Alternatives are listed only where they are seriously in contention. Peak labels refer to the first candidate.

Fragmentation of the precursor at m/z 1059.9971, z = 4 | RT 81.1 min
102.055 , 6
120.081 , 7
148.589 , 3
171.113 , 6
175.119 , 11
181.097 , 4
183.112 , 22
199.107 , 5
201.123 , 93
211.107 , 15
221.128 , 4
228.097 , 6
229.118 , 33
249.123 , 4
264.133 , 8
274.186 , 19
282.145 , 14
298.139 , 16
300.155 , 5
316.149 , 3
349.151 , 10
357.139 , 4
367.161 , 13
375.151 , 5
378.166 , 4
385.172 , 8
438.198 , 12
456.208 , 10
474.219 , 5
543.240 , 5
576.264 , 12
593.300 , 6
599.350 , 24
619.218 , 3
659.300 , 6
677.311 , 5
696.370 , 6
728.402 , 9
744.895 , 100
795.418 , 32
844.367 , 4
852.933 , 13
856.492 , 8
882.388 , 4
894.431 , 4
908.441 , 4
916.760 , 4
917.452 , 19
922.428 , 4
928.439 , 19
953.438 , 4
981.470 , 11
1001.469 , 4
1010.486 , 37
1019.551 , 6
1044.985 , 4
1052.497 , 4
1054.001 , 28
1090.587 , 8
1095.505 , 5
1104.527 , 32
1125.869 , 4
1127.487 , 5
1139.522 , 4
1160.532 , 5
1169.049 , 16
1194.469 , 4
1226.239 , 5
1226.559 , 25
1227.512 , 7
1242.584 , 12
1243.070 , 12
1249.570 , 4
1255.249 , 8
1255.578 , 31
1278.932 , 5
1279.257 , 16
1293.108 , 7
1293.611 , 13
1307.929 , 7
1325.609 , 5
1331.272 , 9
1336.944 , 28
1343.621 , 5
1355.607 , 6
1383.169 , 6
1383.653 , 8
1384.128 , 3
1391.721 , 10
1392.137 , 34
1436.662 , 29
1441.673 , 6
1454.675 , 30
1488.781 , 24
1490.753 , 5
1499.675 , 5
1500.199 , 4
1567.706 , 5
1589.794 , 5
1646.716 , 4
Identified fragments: 175.119 y1 +R, 274.186 y2 +V, 599.350 y5 +PVE, 728.402 y6 +E, 856.492 y7 +K, 1019.551 y8 +Y, 1090.587 y9 +A, 1391.721 y12 +PGF, 696.370 y12++, 1488.781 y13 +P, 744.895 y13++, 795.418 y14++ +T, 852.933 y15++ +D, 917.452 y16++ +E, 1010.486 y18++ +GE, 1054.001 y19++ +S, 1104.527 y20++ +T, 1169.049 y21++ +E, 1242.584 y22++ +F, 1293.108 y23++ +T, 1343.621 y24++ +T, 1392.137 y25++ +P, 928.439 y25+++, 1441.673 y26++ +V, 1125.869 y30+++, 1226.239 y33+++ +SDV, 1255.249 y34+++ +S, 1307.929 y36+++ +SA, 1336.944 y37+++ +S, 229.118 b2 +EV, 316.149 b3 +S, 474.219 b5 +SA, 1355.607 b13, 1454.675 b14 +V, 1278.932 b36+++, 908.441 y16-H2O++, 1001.469 y18-H2O++, 1044.985 y19-H2O++, 1095.505 y20-H2O++, 1160.532 y21-NH3++, 1383.653 y25-NH3++, 211.107 b2-H2O, 298.139 b3-H2O, 385.172 b4-H2O, 456.208 b5-H2O, 543.240 b6-H2O, 844.367 b9-H2O, 1436.662 b14-H2O, 102.055 a1, 201.123 a2, 171.113 internal PT-CO, 181.097 internal PT-H2O, 199.107 internal PT, 221.128 internal TF-CO, 249.123 internal TF, 282.145 internal PTT-H2O, 300.155 internal PTT, 375.151 internal ETSG, 378.166 internal TFE, 576.264 internal PTTFE, 677.311 internal PTTFET, 120.081 F immonium, 1255.578 y34+++ isotope, 1279.257 b36+++ isotope, 1293.611 y23++ isotope
Assignment: EVSSASSDVIQHDVPTTFETSGEEDTPPGFAYKEPVEVR (99%)
Modifications: none; Chemical formula: C184H278N46O69; Mass error: -1.6 ppm; Intensity explained: 80%; Cleavages seen: 27 of 38; From protein: Uncharacterized protein (AXG93_2381s1380, A0A176VQ56); Organism: Marchantia polymorpha; Observed mass: 4235.959 Da

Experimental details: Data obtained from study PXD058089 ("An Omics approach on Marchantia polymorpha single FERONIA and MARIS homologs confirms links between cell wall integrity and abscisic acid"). The sample material stems from Marchantia polymorpha. The digesting enzyme was trypsin. Acquisition: HCD on Q Exactive Plus.